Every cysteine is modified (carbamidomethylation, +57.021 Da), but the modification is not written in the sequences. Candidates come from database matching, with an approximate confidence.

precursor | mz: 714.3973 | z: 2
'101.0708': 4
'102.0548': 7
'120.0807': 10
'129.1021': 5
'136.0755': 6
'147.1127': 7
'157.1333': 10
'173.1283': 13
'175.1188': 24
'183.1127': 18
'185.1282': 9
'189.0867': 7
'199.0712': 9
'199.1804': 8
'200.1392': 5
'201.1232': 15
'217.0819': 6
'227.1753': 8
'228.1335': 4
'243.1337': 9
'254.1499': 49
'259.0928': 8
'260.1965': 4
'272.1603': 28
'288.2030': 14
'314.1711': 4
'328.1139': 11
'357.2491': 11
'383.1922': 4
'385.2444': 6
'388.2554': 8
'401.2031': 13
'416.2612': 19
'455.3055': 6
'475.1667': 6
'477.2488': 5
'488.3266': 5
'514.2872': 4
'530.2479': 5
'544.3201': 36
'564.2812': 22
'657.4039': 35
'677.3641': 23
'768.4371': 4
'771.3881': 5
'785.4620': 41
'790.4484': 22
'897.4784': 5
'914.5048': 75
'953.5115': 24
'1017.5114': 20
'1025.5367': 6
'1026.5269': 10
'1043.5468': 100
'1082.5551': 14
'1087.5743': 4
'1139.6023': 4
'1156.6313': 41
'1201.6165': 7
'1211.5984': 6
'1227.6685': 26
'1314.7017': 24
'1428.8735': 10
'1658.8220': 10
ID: ILNSAENLGEVLR
Match probability: 90%
Modified residues: none
Calculated monoisotopic mass: 1426.7780 Da
Explained intensity: 10%
Cleavages seen: 5 of 12
Assignments: 175.1188 y1; 288.2030 y2; 1087.5743 y10; 1201.6165 y11; 1314.7017 y12; 227.1753 b2; 199.1804 a2; 102.0548 immonium E

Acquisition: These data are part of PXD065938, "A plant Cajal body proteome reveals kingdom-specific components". The specimen is from Nicotiana benthamiana. Recorded for this sample: material: leaf nuclear fractions and isolated Cajal bodies; extract: fluorescence-activated sorted nuclei and particles, crosslink reversed; method: label-free, Orbitrap Exploris 480, top20 HCD; pooled peak list. Proteins were cut into peptides with trypsin. Note that fragments of known charge are reported as if singly charged.